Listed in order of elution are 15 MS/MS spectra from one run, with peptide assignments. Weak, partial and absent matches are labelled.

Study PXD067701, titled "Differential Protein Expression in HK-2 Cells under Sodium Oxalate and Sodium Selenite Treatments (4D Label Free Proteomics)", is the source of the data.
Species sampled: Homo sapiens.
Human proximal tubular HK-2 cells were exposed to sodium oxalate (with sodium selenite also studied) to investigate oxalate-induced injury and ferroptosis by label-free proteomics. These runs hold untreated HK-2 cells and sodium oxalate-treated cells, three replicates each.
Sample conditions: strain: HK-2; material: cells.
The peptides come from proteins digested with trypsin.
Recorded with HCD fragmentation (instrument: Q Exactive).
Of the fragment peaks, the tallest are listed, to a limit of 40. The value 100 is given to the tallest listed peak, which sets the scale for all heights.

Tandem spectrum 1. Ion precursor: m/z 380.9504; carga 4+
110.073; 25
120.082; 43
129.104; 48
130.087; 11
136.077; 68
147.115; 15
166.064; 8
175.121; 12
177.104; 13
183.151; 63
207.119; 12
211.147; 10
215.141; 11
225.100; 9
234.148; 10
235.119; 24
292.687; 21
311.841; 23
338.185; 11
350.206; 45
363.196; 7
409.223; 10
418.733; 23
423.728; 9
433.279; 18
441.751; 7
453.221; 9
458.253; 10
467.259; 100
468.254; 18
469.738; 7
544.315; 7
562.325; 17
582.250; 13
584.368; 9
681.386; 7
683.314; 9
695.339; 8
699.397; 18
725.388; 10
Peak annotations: 147.115 is y(1) +K, 433.279 is y(4) +SAK, 562.325 is y(5) +E, 725.388 is y(6) +Y, 363.196 is y(6)²⁺, 683.314 is b(6), 129.104 is y(1)-H2O, 130.087 is y(1)-NH3, 544.315 is y(5)-H2O, 338.185 is int(SHI), 110.073 is imm(H), 136.077 is imm(Y)
Peptide: TSHIDELYESAKK
Confidence: 90%
Lower-ranked matches: none
Explained intensity: 31%; From protein: Glutaminase kidney isoform, mitochondrial (GLS, O94925); Organism: Homo sapiens

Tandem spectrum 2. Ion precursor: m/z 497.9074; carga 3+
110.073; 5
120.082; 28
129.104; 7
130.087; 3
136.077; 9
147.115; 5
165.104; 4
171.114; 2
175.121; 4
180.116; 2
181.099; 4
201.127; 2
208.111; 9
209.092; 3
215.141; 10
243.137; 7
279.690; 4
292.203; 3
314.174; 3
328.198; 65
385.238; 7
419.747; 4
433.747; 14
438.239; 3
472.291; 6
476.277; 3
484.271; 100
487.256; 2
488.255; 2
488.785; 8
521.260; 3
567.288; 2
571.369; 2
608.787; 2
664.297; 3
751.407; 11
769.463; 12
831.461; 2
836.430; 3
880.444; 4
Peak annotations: 147.115 is y(1) +K, 836.430 is y(7), 608.787 is y(11)²⁺, 129.104 is y(1)-H2O, 130.087 is y(1)-NH3, 243.137 is y(4)-H2O²⁺, 664.297 is b(12)-H2O²⁺, 110.073 is imm(H), 120.082 is imm(F)
Peptide: FQDAGHFDAENIK
Confidence: 45%
Lower-ranked matches: none

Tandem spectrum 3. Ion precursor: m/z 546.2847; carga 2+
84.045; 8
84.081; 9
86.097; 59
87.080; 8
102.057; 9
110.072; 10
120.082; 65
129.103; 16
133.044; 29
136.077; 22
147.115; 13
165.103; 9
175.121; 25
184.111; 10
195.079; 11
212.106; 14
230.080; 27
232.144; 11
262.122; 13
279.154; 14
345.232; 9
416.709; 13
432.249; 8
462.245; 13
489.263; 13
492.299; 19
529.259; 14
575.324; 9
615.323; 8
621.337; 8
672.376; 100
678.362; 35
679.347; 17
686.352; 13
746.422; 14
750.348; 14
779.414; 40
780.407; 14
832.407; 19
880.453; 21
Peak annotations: 175.121 is y(1) +R, 232.144 is y(2) +G, 345.232 is y(3) +L, 492.299 is y(4) +F, 621.337 is y(5) +E, 678.362 is y(6) +G, 779.414 is y(7) +T, 880.453 is y(8) +T, 489.263 is y(9)²⁺ +P, 212.106 is b(2) +NP, 195.079 is b(2)-NH3, 184.111 is a(2), 84.045 is imm(E-H2O), 86.097 is imm(L/I), 102.057 is imm(E), 120.082 is imm(F)
Peptide: NPTTGEFLGR
Confidence: 99%
Lower-ranked matches: none
Explained intensity: 46%; From protein: Sodium/potassium-transporting ATPase subunit beta-3 (ATP1B3, P54709); Organism: Homo sapiens

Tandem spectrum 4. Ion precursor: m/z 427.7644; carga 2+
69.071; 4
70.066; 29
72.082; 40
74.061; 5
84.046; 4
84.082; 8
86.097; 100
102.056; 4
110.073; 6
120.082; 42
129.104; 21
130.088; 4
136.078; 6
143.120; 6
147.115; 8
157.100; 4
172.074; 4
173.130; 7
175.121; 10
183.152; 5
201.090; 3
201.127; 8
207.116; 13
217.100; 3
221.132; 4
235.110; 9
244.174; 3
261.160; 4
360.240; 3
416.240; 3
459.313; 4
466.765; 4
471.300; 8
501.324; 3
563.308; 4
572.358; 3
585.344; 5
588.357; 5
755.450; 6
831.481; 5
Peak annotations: 147.115 is y(1) +K, 261.160 is y(2) +N, 471.300 is y(4) +PL, 585.344 is y(5) +N, 755.450 is y(7) +GI, 157.100 is b(2) +VG, 130.088 is y(1)-NH3, 129.104 is a(2), 70.066 is imm(P), 72.082 is imm(V), 84.082 is imm(K-NH3), 86.097 is imm(L/I)
Peptide: VGINPLNK
Confidence: 85%
Lower-ranked matches: none
Explained intensity: 57%; From protein: C-type lectin domain family 4 member E (CLEC4E, Q9ULY5); Organism: Homo sapiens

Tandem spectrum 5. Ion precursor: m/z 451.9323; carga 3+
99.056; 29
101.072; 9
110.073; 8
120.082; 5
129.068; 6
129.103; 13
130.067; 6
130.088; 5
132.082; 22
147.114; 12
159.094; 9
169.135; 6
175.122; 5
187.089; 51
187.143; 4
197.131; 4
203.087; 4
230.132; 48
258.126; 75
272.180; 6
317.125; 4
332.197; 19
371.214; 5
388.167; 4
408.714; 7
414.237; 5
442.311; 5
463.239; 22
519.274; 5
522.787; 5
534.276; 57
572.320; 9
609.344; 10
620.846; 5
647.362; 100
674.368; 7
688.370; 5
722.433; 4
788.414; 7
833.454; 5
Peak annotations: 175.122 is y(1) +R, 609.344 is y(5), 722.433 is y(6) +I, 522.787 is y(9)²⁺ +GQH, 572.320 is y(10)²⁺ +V, 620.846 is y(11)²⁺ +P, 414.237 is y(11)³⁺, 101.072 is imm(Q), 110.073 is imm(H)
Peptide: LPVGQHIYLSAR
Confidence: 85%
Lower-ranked matches: none
Explained intensity: 10%; From protein: NADH-cytochrome b5 reductase 3 (CYB5R3, P00387); Organism: Homo sapiens

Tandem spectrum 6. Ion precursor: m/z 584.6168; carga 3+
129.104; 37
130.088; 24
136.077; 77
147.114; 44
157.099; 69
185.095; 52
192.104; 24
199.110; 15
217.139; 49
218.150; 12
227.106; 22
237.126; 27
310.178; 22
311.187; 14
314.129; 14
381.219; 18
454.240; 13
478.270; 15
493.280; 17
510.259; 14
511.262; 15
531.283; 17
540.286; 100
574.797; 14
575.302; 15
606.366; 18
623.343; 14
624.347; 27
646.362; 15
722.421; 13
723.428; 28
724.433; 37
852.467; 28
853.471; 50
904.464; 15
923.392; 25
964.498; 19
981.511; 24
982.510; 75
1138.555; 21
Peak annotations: 646.362 is y(5), 1138.555 is y(9), 237.126 is a(2), 136.077 is imm(Y)
Peptide: YTYSVSFEEDDKIR
Confidence: 45%
Lower-ranked matches: LSHDAESEREDPAPAK [15%]

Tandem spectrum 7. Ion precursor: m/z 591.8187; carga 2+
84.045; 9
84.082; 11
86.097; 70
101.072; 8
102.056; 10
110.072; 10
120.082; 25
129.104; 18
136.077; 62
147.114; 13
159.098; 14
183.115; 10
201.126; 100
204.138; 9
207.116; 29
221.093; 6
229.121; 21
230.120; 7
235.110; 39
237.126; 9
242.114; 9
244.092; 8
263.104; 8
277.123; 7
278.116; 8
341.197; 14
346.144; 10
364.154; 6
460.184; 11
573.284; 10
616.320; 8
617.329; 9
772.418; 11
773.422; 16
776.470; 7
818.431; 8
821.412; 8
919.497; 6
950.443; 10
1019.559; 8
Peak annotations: 147.114 is y(1) +K, 776.470 is y(6), 1019.559 is y(9) +GGE, 221.093 is b(2) +YG, 278.116 is b(3) +G, 129.104 is y(1)-H2O, 244.092 is int(GGE), 84.045 is imm(E-H2O), 84.082 is imm(K-NH3), 86.097 is imm(L/I), 101.072 is imm(Q), 102.056 is imm(E), 120.082 is imm(F), 136.077 is imm(Y)
Peptide: YGGEFIQQLK
Confidence: 75%
Lower-ranked matches: none

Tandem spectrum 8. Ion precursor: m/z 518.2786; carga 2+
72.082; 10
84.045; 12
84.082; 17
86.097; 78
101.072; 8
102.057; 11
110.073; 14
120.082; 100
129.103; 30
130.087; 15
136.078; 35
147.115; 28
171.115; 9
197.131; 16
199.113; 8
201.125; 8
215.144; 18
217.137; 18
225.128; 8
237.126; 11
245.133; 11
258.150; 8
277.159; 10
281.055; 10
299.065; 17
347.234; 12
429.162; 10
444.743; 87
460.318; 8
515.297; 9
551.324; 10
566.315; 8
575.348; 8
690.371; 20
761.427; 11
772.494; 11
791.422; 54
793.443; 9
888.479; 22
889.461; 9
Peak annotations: 147.115 is y(1) +K, 347.234 is y(3) +SL, 460.318 is y(4) +I, 575.348 is y(5) +D, 690.371 is y(6) +D, 791.422 is y(7) +T, 888.479 is y(8) +P, 444.743 is y(8)²⁺, 245.133 is b(2) +FP, 129.103 is y(1)-H2O, 130.087 is y(1)-NH3, 217.137 is a(2), 201.125 is int(IS), 84.082 is imm(K-NH3), 86.097 is imm(L/I), 120.082 is imm(F)
Peptide: FPTDDISLK
Confidence: 99%
Lower-ranked matches: none
Explained intensity: 64%; From protein: Neural cell adhesion molecule L1 (L1CAM, P32004); Organism: Homo sapiens

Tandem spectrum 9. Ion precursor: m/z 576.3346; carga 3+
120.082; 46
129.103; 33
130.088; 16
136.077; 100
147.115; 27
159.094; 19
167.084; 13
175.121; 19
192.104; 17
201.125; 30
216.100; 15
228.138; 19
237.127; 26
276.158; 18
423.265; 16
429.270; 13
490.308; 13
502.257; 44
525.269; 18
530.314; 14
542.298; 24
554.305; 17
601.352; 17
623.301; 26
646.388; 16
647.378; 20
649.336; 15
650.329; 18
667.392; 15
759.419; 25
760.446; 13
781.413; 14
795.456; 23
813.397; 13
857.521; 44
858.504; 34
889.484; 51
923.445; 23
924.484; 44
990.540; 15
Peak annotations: 147.115 is y(1) +K, 647.378 is y(6), 857.521 is y(8) +PL, 228.138 is b(2) +QV, 542.298 is b(5) +TNV, 129.103 is y(1)-H2O, 130.088 is y(1)-NH3, 201.125 is y(4)-NH3²⁺, 525.269 is b(5)-NH3
Peptide: QVTNVLSQPLTQATVK
Confidence: 90%
Lower-ranked matches: none
Explained intensity: 23%; From protein: Dolichyl-diphosphooligosaccharide--protein glycosyltransferase subunit 2 (RPN2, P04844); Organism: Homo sapiens

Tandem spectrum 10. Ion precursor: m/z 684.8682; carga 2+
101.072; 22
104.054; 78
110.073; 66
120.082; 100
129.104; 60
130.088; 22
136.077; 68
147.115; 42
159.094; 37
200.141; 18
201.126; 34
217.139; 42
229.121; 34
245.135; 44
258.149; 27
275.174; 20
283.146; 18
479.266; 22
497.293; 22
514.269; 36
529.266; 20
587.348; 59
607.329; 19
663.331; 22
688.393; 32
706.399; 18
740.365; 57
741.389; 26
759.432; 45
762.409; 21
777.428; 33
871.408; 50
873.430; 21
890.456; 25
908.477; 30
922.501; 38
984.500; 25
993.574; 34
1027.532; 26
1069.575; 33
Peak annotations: 147.115 is y(1) +K, 275.174 is y(2) +Q, 663.331 is y(5) +AMW, 762.409 is y(6) +V, 890.456 is y(7) +Q, 1027.532 is y(8) +H, 514.269 is y(8)²⁺, 229.121 is b(2) +DI, 479.266 is b(4) +LH, 607.329 is b(5) +Q, 706.399 is b(6) +V, 777.428 is b(7) +A, 908.477 is b(8) +M, 129.104 is y(1)-H2O, 130.088 is y(1)-NH3, 258.149 is y(2)-NH3, 873.430 is y(7)-NH3, 688.393 is b(6)-H2O, 759.432 is b(7)-H2O, 201.126 is a(2), 101.072 is imm(Q), 104.054 is imm(M), 110.073 is imm(H), 159.094 is imm(W)
Peptide: DILHQVAMWQK
Confidence: 99%
Lower-ranked matches: none
Explained intensity: 55%; From protein: Large ribosomal subunit protein uL4m (MRPL4, Q9BYD3); Organism: Homo sapiens

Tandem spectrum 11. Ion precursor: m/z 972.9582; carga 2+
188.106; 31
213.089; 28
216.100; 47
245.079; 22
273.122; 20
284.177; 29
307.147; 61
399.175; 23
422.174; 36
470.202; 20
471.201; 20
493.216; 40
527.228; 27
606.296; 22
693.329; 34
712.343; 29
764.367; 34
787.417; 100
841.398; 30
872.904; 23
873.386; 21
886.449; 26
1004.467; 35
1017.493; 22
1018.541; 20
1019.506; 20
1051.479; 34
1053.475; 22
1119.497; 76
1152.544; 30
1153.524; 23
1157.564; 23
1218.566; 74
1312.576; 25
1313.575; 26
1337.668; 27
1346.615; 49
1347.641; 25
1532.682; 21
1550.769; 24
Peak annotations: 712.343 is y(5), 841.398 is y(6) +E, 1004.467 is y(7) +Y, 1119.497 is y(8) +D, 1218.566 is y(9) +V, 1346.615 is y(10) +Q, 1532.682 is y(11) +W, 872.904 is y(13)²⁺ +PD
Peptide: LSPDWQVDYESYTWR
Confidence: 90%
Lower-ranked matches: none
Explained intensity: 26%; From protein: Elongation factor 1-gamma (EEF1G, P26641); Organism: Homo sapiens

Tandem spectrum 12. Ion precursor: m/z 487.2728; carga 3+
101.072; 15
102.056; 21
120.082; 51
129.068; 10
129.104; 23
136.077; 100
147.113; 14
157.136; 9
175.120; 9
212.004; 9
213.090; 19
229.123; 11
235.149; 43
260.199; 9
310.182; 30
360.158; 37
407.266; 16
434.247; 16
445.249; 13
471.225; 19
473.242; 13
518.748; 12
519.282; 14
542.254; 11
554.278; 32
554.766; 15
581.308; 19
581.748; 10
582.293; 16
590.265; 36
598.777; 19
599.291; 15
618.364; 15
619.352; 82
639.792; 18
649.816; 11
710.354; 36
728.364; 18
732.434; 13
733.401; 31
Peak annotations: 147.113 is y(1) +K, 260.199 is y(2) +I, 407.266 is y(3) +F, 619.352 is y(5) +PD, 310.182 is y(5)²⁺, 732.434 is y(6) +L, 728.364 is b(6), 129.104 is y(1)-H2O, 434.247 is b(4)-H2O, 581.308 is b(5)-H2O, 582.293 is b(5)-NH3, 710.354 is b(6)-H2O, 518.748 is b(9)-NH3²⁺, 102.056 is a(1), 360.158 is int(PDF), 471.225 is int(PPFE), 473.242 is int(LPDF), 120.082 is imm(F)
Peptide: EKPPFELPDFIK
Confidence: 90%
Lower-ranked matches: none
Explained intensity: 49%; From protein: Splicing factor 3B subunit 2 (SF3B2, Q13435); Organism: Homo sapiens

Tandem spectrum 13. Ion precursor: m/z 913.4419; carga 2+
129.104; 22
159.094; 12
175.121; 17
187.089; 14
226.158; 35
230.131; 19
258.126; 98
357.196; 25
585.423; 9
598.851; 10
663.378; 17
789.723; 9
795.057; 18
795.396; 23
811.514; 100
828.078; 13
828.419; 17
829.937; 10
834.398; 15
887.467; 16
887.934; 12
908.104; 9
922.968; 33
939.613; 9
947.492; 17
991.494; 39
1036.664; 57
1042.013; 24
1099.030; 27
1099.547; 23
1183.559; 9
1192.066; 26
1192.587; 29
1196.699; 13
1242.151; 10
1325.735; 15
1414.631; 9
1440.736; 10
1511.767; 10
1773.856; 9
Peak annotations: 175.121 is y(1) +R, 834.398 is y(7), 947.492 is y(8) +I, 159.094 is imm(W)
Peptide: FSGASDNSIIMWDIGGR
Confidence: 60%
Lower-ranked matches: none

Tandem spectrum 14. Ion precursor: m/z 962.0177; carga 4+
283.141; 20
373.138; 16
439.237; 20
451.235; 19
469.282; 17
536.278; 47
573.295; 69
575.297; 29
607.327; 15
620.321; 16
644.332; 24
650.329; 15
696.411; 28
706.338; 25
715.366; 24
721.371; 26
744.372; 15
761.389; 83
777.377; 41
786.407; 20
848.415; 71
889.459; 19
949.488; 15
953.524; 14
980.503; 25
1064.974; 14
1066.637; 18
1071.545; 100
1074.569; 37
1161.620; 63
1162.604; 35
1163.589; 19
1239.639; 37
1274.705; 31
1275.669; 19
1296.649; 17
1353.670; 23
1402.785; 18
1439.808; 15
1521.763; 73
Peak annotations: nothing assigned
Peptide: unidentified

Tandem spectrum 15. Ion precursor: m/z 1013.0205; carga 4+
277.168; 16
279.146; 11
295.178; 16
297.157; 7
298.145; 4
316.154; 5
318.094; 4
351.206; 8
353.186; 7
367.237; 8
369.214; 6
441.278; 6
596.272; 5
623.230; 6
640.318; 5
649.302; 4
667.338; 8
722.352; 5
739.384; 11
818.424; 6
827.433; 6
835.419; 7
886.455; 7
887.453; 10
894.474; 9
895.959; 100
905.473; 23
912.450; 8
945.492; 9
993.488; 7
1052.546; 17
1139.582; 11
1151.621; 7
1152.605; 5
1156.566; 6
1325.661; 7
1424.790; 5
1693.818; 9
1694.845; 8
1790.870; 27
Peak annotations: 905.473 is y(8), 1052.546 is y(9) +F, 1151.621 is y(10) +V, 895.959 is y(16)²⁺, 945.492 is y(17)²⁺ +V, 912.450 is b(10), 1139.582 is b(12) +VQ, 1325.661 is b(13) +W, 887.453 is y(8)-H2O, 596.272 is b(7)-H2O, 993.488 is b(11)-H2O, 298.145 is int(PEA), 316.154 is int(SDI), 318.094 is int(DSD), 353.186 is int(PPAS), 369.214 is int(PTLG), 640.318 is int(PPASTW)
Peptide: GSTPEAAAQVVQWVSFADSDIVPPASTWVFPTLGIMHH
Confidence: 60%
Lower-ranked matches: none